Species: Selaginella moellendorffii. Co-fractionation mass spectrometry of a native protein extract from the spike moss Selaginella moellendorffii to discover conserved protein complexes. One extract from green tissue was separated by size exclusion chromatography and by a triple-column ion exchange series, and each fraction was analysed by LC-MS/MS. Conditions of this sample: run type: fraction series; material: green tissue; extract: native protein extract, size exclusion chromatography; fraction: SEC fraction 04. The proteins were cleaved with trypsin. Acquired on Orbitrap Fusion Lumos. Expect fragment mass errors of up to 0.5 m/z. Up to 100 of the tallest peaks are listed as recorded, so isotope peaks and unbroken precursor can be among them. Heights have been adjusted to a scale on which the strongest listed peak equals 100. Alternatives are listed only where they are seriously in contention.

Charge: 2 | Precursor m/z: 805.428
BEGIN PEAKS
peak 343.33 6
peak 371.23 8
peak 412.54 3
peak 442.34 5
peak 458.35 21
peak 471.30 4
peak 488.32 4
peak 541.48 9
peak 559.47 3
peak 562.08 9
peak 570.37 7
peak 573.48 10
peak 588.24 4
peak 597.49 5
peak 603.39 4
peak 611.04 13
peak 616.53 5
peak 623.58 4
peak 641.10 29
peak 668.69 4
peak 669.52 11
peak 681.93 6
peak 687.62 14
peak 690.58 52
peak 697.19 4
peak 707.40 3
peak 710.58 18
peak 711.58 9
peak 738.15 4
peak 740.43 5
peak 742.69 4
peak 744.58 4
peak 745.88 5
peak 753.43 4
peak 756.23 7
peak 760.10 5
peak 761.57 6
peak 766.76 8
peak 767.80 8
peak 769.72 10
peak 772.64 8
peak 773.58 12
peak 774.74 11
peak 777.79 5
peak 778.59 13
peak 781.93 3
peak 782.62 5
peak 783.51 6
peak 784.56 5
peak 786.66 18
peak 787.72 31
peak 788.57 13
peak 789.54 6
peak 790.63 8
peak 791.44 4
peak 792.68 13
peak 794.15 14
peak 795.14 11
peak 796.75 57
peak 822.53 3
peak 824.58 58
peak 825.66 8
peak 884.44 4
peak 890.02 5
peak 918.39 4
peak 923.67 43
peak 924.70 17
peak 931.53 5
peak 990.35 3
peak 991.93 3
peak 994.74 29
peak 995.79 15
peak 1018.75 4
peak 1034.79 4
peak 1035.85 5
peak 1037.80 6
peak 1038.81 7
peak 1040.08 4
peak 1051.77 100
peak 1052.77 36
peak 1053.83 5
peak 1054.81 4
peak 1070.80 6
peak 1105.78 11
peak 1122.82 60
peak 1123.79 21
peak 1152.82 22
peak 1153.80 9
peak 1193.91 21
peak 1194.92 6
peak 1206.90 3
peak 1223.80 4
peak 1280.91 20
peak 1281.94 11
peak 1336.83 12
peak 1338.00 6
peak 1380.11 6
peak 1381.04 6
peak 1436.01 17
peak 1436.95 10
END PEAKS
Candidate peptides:
1) MVVSAAGAVNHDALVR, probability 99%
Modified residues: none; Molecular formula: C68H116N22O21S; Calculated mass: 1608.8406 Da; Intensity explained: 66%; Bond coverage: 14 of 15; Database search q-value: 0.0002; Neutral mass: 1608.841 Da; Stretches of unproven order: M1-V2
Fragment matches: 573.48: y5; 710.58: y6; 824.58: y7; 923.67: y8; 994.74: y9; 1051.77: y10; 1122.82: y11; 562.08: y11++; 1193.91: y12; 597.49: y12++; 1280.91: y13; 641.10: y13++; 690.58: y14++; 559.47: b6; 616.53: b7; 687.62: b8; 786.66: b9; 1037.80: b11; 1152.82: b12; 1223.80: b13; 1336.83: b14; 1436.01: b15; 1034.79: y10-NH3; 1105.78: y11-NH3; 541.48: b6-H2O; 669.52: b8-H2O; 796.75: precursor-H2O++; 711.58: y6 iso1; 825.66: y7 iso1; 924.70: y8 iso1; 995.79: y9 iso1; 1052.77: y10 iso1; 1123.79: y11 iso1; 1153.80: b12 iso1; 1194.92: y12 iso1; 1281.94: y13 iso1; 1338.00: b14 iso1; 1436.95: b15 iso1